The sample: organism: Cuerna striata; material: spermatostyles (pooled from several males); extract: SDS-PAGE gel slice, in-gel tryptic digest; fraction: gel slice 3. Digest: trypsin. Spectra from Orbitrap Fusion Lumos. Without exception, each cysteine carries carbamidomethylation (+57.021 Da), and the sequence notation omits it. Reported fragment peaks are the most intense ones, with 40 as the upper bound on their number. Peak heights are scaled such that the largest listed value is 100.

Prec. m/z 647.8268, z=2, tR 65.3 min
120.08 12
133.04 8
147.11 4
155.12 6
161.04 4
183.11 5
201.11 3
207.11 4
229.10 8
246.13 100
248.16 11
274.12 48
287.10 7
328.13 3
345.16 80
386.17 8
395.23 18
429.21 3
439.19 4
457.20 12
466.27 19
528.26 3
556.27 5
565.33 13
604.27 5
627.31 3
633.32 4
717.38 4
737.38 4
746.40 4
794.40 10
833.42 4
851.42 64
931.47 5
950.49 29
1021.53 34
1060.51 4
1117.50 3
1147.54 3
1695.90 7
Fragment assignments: 246.13 = a2 | 345.16 = b3 | 851.42 = y9 | 274.12 = b2 | 1021.53 = y11 | 950.49 = y10 | 466.27 = y4 | 395.23 = y3 | 565.33 = y5 | 120.08 = imm F | 248.16 = y2 | 794.40 = y8 | 133.04 = a1 | 287.10 = int GGGD | 147.11 = y1 | 833.42 = y9-H2O | 737.38 = y7
Hits:
1) CLAVGGGDVAFTK | very strong
Mods: only the fixed ones
Molecular formula: C56H91N15O18S
Calculated monoisotopic mass: 1293.6387 Da
Backbone bonds with an ion: 10 of 12
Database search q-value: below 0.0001
Order not shown by the fragments: C1-L2, G7-D8